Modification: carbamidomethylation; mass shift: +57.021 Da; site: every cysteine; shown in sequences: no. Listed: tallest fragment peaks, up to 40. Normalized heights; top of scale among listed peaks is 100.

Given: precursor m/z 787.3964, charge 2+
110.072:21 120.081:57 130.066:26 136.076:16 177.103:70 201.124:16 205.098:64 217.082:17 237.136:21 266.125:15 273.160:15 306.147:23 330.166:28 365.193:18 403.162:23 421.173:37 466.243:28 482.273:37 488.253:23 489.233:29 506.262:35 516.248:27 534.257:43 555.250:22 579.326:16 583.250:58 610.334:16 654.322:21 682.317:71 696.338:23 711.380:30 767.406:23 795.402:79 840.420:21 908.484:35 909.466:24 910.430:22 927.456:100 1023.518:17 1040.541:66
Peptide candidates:
#1 GFTDLLSETGAHVLN | secure, 99%
Precursor error: -0.1 ppm
Bonds covered: 9 of 14
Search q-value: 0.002
Source protein: Elongation factor 1-beta (FUG_LOCUS257877, A0A2H3FTD3)
Neutral mass: 1572.778 Da
Peptide ends: one end was not made by the enzyme
Peak labels:
482.273 y(4)
610.334 y(6)
711.380 y(7)
840.420 y(8)
927.456 y(9)
1040.541 y(10)
205.098 b(2)
306.147 b(3)
421.173 b(4)
534.257 b(5)
910.430 y(9)-NH3
1023.518 y(10)-NH3
403.162 b(4)-H2O
516.248 b(5)-H2O
177.103 a(2)
506.262 a(5)
201.124 int(LS)
217.082 int(TD)
237.136 int(HV)
266.125 int(GAH)
330.166 int(TDL)
365.193 int(GAHV)
110.072 imm. H
120.081 imm. F

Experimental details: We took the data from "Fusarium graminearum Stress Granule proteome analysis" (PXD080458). This one is from Fusarium graminearum. Experimental condition: extract: stress granule-enriched fraction. Proteins were subjected to digestion with trypsin. MS instrument: Q Exactive.